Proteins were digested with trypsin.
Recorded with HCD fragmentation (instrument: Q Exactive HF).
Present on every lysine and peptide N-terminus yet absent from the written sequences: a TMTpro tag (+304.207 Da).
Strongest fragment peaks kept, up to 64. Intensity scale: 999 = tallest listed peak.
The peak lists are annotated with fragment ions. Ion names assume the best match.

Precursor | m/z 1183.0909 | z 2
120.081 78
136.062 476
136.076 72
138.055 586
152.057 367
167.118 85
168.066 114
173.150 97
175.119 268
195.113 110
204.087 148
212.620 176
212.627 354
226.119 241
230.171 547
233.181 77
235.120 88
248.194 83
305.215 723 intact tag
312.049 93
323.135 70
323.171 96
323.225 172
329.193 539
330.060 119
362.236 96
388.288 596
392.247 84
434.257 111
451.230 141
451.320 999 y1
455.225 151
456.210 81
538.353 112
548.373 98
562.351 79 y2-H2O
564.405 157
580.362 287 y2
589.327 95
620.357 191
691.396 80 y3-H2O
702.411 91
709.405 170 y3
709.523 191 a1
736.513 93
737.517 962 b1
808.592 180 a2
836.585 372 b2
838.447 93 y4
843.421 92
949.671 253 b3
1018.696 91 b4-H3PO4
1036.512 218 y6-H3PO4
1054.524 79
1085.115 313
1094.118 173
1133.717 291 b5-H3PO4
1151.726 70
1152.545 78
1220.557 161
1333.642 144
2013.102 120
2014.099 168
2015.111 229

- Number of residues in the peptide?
  The peptide is 11 residues long.

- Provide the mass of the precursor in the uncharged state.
  Take the m/z, subtract 1.00728, multiply what remains by 2, and you get 2364.167 Da.

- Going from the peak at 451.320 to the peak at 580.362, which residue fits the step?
  The residue matching the gap of 129.042 is glutamate (E), residue mass 129.043.

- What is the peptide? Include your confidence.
  1) KVLS[Phospho]DS[Phospho]EEEEK - 0.99

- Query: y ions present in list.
  y1, y2, y3 and y4.

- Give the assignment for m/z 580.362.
  m/z 580.362 represents y2, namely the last 2 residues (EK), charge 1+.

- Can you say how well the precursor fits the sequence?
  The calculated value is m/z 1183.0915, and the resulting error is -0.5 ppm.